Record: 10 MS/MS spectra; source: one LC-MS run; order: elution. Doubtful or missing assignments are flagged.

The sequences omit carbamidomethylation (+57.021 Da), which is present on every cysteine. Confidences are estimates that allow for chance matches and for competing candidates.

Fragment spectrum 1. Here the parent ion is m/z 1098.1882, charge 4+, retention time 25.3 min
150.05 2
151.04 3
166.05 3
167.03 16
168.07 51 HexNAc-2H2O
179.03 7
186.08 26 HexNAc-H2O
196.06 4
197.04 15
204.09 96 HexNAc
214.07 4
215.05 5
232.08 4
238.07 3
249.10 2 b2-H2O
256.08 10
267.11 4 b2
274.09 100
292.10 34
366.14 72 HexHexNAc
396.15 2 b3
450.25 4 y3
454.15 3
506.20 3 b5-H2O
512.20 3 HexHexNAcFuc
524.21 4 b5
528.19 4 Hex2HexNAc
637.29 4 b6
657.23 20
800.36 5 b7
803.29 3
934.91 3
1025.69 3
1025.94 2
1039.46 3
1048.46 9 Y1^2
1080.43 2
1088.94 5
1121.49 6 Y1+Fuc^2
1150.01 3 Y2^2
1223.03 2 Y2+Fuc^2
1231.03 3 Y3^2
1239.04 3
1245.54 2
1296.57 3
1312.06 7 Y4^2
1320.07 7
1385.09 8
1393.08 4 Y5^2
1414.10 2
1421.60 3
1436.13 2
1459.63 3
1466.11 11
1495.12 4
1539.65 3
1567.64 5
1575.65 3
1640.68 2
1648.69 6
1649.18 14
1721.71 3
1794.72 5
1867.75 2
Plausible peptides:
  EHEGAIYPDNTTDFQR, glycosylated (about 2497 Da of glycan, composition uncertain) (0.90)

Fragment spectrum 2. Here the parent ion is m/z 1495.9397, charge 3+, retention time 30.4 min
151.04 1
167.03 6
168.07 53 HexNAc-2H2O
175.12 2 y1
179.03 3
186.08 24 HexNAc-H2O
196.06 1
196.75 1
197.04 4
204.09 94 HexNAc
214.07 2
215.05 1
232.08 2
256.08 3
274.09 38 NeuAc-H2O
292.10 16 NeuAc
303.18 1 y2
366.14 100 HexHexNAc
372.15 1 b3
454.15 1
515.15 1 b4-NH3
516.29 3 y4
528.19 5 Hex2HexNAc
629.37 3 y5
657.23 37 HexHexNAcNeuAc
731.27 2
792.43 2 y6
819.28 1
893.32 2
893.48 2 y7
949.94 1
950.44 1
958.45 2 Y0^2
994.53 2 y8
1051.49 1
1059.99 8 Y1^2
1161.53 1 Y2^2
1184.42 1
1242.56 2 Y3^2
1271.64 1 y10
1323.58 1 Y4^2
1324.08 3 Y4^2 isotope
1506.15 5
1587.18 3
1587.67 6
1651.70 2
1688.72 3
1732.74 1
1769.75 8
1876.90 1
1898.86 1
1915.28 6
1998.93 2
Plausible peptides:
  QDQCIYN[Glycan:HexNAc5Hex6NeuAc2]TTYLNVQR (0.90)
Molecular formula: C179H285N31O99S | Stretches of unproven order: Q1-Q3, C4-I5, Y6-N7, N12-V13

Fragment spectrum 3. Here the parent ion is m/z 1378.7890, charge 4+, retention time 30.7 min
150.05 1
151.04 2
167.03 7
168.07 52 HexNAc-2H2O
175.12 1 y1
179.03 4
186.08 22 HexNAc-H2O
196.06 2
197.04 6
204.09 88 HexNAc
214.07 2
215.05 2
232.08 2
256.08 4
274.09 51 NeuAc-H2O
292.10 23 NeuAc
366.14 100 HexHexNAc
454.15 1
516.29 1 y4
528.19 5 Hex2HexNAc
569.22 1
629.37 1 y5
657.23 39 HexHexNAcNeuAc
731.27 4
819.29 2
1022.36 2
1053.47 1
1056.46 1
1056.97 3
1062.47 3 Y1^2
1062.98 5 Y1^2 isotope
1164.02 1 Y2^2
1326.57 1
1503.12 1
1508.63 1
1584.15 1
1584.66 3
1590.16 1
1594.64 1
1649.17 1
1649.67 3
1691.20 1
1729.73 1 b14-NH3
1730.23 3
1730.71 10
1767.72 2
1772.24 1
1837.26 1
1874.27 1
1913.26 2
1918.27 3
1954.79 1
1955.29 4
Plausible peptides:
  QNQCFYNSSYLNVQR with an N-glycan of about 3591 Da, composition not settled (0.90)

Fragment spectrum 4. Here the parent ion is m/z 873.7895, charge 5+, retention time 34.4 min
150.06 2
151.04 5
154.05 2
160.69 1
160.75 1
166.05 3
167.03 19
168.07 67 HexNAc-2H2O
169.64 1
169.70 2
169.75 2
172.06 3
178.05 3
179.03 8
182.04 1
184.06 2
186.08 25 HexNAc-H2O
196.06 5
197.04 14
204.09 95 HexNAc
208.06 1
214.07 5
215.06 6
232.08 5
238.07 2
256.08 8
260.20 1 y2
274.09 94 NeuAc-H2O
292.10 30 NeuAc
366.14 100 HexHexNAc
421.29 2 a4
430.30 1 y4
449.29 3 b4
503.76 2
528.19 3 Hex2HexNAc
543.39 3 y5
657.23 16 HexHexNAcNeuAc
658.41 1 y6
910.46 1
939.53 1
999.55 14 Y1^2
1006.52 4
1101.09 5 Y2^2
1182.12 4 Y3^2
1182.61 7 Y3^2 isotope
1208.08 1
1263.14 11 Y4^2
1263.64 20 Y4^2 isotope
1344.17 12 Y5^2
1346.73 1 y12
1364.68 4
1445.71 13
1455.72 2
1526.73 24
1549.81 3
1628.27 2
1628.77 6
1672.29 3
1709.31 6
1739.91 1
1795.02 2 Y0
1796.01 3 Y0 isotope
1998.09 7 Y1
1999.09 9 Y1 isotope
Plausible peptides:
  VVLHPN[Glycan:HexNAc5Hex6NeuAc2]YSQVDIGLIK (0.90)
Molecular formula: C181H294N28O94 | Stretches of unproven order: V1-H4, P5-V10, G13-L14, I15-K16

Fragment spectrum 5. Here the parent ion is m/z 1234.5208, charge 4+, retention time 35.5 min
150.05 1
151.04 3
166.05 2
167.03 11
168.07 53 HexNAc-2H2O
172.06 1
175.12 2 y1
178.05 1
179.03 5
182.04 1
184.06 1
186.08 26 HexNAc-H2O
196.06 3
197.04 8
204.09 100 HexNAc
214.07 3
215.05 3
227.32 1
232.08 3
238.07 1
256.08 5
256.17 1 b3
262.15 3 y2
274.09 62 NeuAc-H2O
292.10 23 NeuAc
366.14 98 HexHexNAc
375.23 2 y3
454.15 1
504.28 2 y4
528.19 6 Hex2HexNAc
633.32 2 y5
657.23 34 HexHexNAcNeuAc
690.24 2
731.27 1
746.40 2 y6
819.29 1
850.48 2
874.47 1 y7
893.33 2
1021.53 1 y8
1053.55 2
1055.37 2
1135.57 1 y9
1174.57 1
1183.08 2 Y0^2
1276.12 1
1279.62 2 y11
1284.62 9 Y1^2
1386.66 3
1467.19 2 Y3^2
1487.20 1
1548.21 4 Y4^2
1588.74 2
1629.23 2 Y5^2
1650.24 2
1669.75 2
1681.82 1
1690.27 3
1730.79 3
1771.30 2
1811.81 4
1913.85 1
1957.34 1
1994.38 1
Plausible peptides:
  AALAAFNAQNN[Glycan:HexNAc5Hex6NeuAc2]GSNFQLEEISR (0.90)
Molecular formula: C199H316N38O106 | Stretches of unproven order: A1-L3, A4-N11, G12-S13

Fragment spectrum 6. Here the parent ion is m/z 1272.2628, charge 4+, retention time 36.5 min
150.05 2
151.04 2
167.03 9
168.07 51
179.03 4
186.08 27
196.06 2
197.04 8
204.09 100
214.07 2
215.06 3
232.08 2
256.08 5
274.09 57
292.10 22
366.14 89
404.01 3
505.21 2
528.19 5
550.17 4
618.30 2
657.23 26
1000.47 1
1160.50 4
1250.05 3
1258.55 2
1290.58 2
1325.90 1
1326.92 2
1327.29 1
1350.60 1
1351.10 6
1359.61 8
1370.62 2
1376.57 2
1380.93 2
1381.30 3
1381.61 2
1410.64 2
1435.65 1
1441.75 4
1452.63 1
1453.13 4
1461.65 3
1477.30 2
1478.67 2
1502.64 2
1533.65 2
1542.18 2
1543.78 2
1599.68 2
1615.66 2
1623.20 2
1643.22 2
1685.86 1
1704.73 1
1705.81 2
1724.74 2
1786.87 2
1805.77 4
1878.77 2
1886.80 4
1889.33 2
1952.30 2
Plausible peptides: no peptide assigned

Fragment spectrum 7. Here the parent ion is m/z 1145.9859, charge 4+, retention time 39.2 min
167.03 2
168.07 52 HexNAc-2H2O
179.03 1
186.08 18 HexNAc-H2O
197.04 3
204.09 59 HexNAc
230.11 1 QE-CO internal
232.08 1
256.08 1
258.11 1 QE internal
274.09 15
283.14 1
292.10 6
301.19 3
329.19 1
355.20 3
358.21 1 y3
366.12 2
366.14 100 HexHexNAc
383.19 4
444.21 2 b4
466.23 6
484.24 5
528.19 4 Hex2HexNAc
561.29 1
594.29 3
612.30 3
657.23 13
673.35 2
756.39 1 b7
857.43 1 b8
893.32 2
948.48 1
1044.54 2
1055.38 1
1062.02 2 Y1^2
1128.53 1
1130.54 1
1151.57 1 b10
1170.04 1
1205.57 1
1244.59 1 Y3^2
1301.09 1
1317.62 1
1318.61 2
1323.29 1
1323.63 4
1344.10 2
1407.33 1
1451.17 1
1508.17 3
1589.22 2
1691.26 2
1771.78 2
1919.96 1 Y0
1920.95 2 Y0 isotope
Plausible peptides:
  SVQEIQATFFYFTPNK, glycosylated (about 2661 Da of glycan, composition uncertain) (0.90)

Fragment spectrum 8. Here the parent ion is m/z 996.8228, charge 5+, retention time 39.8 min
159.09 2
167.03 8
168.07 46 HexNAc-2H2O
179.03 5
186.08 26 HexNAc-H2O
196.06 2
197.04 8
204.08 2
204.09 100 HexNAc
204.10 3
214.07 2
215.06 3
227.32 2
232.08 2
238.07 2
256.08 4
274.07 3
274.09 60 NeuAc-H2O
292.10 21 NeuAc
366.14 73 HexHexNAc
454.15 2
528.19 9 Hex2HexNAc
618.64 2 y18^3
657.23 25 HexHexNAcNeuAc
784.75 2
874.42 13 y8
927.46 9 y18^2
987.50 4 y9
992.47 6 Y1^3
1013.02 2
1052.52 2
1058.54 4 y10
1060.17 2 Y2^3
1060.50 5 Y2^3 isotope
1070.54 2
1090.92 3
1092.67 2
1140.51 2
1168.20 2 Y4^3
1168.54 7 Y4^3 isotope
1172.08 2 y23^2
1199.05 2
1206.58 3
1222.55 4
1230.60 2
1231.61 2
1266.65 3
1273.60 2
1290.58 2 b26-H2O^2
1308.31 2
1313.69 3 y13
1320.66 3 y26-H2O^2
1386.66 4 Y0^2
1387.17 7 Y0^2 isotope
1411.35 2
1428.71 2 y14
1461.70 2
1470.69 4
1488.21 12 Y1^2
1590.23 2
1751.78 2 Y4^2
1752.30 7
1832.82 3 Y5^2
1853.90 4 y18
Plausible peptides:
  NISDGFDGIPDNVDAALALPAHSYSGR with an N-glycan of about 2206 Da, composition not settled, taking the precursor as the M+2 isotope peak (0.90)

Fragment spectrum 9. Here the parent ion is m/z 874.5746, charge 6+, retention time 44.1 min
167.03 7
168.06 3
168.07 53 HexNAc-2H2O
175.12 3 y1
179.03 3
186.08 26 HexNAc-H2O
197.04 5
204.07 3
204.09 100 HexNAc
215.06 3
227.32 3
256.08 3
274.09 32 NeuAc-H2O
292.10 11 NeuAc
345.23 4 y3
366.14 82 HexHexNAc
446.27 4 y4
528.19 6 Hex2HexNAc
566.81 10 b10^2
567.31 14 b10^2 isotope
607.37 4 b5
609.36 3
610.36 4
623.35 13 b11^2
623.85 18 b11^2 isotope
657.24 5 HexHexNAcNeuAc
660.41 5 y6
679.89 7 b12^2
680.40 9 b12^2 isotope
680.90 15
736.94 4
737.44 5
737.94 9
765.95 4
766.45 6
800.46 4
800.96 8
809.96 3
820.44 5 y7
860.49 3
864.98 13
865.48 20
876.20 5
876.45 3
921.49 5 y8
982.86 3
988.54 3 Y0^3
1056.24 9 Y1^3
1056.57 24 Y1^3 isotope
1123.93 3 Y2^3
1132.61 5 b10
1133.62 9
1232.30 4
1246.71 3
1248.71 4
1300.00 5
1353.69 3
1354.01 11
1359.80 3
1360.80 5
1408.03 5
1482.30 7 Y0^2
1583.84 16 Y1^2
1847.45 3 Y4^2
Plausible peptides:
  LSLHRPALEDLLLGSEAN[Glycan:HexNAc5Hex6NeuAc1]LTCTLTGLR (0.90)
Molecular formula: C215H361N43O104S | Stretches of unproven order: L1-R5, P6-D10, L13-L19, T22-L23, G25-L26

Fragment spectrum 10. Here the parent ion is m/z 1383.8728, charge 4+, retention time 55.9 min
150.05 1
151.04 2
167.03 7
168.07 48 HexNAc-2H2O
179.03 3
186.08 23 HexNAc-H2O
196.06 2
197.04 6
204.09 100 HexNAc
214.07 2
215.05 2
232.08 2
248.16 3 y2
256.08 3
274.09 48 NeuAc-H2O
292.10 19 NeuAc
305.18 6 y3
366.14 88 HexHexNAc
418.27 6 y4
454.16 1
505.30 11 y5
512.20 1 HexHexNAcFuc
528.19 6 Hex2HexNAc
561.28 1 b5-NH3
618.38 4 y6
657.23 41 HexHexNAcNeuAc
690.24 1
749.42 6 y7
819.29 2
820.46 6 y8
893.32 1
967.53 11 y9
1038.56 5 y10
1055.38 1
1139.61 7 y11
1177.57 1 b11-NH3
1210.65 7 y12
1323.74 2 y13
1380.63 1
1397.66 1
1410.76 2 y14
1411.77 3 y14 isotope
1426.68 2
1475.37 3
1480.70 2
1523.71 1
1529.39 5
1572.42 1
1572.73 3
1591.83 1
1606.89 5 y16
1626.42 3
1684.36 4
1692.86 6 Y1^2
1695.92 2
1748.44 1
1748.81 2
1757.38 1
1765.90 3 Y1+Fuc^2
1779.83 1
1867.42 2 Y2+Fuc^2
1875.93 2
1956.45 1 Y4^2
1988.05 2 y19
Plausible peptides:
  QLAHQSN[Glycan:HexNAc4Hex5Fuc1NeuAc2]STNIFFSPVSIATAFAMLSLGTK (0.90)
Molecular formula: C233H371N43O108S | Stretches of unproven order: Q1-I11, F12-S14, P15-V16, T29-K30

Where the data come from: Sample conditions: material: plasma. Protein cleavage by trypsin. For these spectra the fragmentation method was HCD.